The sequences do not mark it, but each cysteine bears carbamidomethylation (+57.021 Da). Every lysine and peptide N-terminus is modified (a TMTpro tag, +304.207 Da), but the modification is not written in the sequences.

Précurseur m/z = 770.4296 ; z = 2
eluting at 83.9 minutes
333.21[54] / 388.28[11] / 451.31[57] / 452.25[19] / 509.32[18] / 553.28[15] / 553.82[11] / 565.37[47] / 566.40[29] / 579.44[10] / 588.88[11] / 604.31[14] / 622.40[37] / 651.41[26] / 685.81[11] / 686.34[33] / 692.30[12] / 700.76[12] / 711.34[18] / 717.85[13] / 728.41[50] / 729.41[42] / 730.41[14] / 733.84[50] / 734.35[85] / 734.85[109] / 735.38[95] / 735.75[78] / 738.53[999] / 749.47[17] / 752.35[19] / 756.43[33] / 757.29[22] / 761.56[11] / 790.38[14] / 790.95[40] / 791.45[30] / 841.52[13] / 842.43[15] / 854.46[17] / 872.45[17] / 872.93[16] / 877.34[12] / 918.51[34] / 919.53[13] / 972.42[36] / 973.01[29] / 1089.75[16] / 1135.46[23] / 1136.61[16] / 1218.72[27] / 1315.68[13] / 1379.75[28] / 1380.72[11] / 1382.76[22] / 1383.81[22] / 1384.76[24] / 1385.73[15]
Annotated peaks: 451.31 is y3+, 452.25 is y3+ isotope, 622.40 is b3+, 918.51 is y8+, 919.53 is y8+ isotope, 1218.72 is b9+
Putative IDs:
1. GFLPASLVEM[Oxidation]R (fairly confident, 90%)
Elemental formula: C63[13C]7H115N15[15N]2O19S
Monoisotopic mass: 1538.8451 Da
Error: -0.3 ppm
Bonds covered: 3 of 10
Order not shown by the fragments: G1-L3, P4-V8, M10-R11

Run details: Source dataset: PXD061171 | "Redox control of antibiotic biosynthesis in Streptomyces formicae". The sample derives from Streptomyces formicae. Experimental condition: material: whole-cell biomass; medium: SFM agar; time: 5 days growth. Proteins were cut into peptides with trypsin. Peptides were fragmented with CID and the spectra were recorded on Orbitrap Eclipse. MS2 resolution: low (0.5 m/z tolerance).